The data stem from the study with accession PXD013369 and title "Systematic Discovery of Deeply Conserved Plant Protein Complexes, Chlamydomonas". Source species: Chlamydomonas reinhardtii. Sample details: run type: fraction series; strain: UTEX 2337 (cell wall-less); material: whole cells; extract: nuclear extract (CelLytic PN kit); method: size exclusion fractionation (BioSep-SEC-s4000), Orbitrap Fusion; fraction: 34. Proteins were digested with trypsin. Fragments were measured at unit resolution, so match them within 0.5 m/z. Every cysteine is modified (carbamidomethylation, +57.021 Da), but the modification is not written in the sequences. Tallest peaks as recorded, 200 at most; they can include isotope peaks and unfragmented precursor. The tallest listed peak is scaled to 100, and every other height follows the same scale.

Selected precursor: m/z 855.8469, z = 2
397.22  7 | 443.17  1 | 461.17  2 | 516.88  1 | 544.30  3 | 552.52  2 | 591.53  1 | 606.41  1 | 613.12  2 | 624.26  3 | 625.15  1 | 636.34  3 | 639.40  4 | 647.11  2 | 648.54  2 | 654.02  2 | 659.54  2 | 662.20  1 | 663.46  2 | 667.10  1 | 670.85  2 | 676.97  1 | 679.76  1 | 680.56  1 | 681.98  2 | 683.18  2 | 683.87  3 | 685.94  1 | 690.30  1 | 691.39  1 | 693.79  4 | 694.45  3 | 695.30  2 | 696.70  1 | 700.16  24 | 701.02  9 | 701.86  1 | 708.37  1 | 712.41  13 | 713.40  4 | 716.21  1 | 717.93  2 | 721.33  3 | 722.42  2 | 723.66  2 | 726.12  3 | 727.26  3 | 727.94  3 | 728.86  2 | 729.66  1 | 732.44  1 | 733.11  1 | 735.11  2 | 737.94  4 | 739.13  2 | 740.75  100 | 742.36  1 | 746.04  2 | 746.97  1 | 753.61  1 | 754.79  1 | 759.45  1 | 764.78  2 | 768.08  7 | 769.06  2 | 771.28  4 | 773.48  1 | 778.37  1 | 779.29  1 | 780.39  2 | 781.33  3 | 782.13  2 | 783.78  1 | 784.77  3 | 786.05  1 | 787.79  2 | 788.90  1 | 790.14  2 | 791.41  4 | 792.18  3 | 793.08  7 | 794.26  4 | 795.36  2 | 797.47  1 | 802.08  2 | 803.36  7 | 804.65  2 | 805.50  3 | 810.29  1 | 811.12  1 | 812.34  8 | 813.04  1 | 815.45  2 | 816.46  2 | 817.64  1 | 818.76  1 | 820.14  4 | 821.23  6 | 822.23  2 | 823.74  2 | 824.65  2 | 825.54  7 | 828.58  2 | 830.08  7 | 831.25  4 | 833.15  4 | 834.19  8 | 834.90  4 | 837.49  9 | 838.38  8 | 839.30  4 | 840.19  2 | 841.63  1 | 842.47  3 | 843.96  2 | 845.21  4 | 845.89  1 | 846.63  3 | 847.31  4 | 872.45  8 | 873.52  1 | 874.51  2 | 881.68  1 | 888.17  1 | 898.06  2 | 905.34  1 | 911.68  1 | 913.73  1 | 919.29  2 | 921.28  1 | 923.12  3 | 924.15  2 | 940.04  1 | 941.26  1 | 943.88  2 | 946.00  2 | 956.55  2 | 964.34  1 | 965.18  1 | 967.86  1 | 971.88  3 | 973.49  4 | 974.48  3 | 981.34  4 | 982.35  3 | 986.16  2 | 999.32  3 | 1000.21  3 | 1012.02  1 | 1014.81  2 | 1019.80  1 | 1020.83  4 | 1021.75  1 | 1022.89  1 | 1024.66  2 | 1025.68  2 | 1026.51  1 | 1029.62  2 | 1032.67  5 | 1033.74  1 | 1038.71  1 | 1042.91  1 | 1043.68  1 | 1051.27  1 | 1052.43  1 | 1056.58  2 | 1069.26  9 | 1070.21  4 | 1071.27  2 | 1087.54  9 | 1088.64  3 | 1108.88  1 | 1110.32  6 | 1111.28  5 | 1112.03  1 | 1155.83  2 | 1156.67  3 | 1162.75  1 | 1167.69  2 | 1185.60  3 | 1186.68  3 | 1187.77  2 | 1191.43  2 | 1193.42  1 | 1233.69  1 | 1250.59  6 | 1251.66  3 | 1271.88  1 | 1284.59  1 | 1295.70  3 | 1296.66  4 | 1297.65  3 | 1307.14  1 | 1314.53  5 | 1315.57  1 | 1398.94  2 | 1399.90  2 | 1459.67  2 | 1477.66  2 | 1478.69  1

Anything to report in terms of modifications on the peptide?
No modification to report.

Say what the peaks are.
y3 397.22
y4 544.30
y6 712.41
y7 872.45
y8 973.49
y9 1087.54
y10 1250.59
y13(2+) 812.34
b4 461.17
b5 624.26
b8 999.32
b11 1314.53
b12 1477.66
y6-H2O 694.45
b6-NH3 721.33
b8-H2O 981.34
b12-H2O 1459.67
b5 iso1 625.15
y6 iso1 713.40
y7 iso1 873.52
y8 iso1 974.48
y9 iso1 1088.64
y10 iso1 1251.66
b11 iso1 1315.57
b12 iso1 1478.69

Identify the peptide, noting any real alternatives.
SDEEYNTCPAFYSK
Estimated probability: 99%

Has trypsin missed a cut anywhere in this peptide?
No missed sites.

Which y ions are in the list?
y3, y4, y6, y7, y8, y9, y10 and y13.

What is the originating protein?
Uncharacterized protein (CHLRE_08g368800v5, A0A2K3DH42), residues 202 to 215.